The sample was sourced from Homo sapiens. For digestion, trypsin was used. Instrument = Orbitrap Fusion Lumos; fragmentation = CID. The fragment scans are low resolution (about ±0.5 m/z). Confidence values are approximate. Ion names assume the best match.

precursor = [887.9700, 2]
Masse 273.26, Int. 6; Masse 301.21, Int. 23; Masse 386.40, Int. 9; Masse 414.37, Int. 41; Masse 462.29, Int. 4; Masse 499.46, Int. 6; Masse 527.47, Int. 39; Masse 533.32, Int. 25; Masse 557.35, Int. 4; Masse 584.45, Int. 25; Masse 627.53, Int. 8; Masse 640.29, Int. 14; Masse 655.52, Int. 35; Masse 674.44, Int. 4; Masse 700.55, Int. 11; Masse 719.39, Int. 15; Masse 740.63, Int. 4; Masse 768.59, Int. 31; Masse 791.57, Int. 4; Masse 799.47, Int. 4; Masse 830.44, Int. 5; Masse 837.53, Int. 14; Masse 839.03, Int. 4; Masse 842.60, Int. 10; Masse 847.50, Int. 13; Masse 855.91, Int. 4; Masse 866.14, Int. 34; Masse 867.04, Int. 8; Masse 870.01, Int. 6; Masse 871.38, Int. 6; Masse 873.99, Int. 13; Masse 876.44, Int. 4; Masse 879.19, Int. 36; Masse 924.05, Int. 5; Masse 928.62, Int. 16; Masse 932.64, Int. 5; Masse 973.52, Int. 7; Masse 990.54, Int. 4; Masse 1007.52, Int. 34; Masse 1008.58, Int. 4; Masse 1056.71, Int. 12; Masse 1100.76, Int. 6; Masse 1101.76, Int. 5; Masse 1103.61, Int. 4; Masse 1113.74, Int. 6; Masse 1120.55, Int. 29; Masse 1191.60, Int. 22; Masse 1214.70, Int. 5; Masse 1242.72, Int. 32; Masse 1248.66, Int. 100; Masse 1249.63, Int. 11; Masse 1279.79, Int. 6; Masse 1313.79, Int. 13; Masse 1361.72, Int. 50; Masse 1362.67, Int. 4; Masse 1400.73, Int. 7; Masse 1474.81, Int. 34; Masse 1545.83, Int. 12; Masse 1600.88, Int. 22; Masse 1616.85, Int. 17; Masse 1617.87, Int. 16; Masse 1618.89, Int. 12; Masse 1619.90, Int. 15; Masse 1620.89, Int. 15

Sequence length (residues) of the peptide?
Number of residues: 15.

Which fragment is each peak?
462.29 is y4; 533.32 is y5 +A; 719.39 is y7 +GE; 847.50 is y8 +Q; 1007.52 is y9 +C[Carbamidomethyl]; 1120.55 is y10 +L; 1191.60 is y11 +A; 1248.66 is y12 +G; 1361.72 is y13 +L; 1474.81 is y14 +L; 301.21 is b1 +[TMT6plex]-A; 414.37 is b2 +L; 527.47 is b3 +L; 584.45 is b4 +G; 655.52 is b5 +A; 768.59 is b6 +L; 928.62 is b7 +C[Carbamidomethyl]; 1056.71 is b8 +Q; 1113.74 is b9 +G; 1242.72 is b10 +E; 1313.79 is b11 +A; 1400.73 is b12 +S; 1600.88 is b14 +AE; 830.44 is y8-NH3; 990.54 is y9-NH3; 1103.61 is y10-NH3; 273.26 is a1; 386.40 is a2; 499.46 is a3; 627.53 is a5; 740.63 is a6; 1214.70 is a10; 879.19 is precursor-H2O 2+; 1008.58 is y9 iso1; 1249.63 is y12 iso1; 1362.67 is y13 iso1

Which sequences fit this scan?
[TMT6plex]-ALLGALC[Carbamidomethyl]QGEASAER
Conf.: near certain, 99%
Also possible: n/a

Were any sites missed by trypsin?
There are none.

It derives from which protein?
tRNA (guanosine(18)-2'-O)-methyltransferase TARBP1 (TARBP1, Q13395), residues 18 to 32.

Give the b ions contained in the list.
b1, b2, b3, b4, b5, b6, b7, b8, b9, b10, b11, b12 and b14.

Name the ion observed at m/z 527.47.
m/z: 527.47 | Ion: b3 | Description: the first 3 residues (ALL), charge 1+